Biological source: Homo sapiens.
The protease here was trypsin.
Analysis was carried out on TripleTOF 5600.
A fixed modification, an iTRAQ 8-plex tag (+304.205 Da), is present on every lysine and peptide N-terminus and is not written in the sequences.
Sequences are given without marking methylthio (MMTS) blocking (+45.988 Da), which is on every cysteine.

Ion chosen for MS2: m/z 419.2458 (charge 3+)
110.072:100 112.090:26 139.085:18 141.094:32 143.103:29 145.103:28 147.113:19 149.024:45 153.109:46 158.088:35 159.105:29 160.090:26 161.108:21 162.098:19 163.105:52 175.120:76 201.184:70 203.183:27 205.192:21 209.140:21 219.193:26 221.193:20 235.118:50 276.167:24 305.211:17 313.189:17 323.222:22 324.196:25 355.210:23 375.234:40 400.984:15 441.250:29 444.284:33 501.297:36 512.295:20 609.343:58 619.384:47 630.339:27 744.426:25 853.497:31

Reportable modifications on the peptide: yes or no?
No reportable modification.

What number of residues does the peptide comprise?
Residue count: 8.

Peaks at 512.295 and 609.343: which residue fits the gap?
Peak-to-peak difference 97.048; matches proline (P), residue mass 97.053.

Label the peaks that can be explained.
175.120 [y1], 276.167 [y2], 375.234 [y3], 512.295 [y4], 609.343 [y5], 324.196 [b3(2+)], 744.426 [b4], 441.250 [b5(2+)], 619.384 [a3], 110.072 [imm H], 305.211 [tag ion]

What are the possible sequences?
* RGEPHVTR (0.99)

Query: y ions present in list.
y1, y2, y3, y4 and y5.

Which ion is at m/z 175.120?
The signal at m/z 175.120 corresponds to y1, namely the last residue (R), charge 1+.

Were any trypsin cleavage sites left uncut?
No cut occurred after R1, so the count is 1.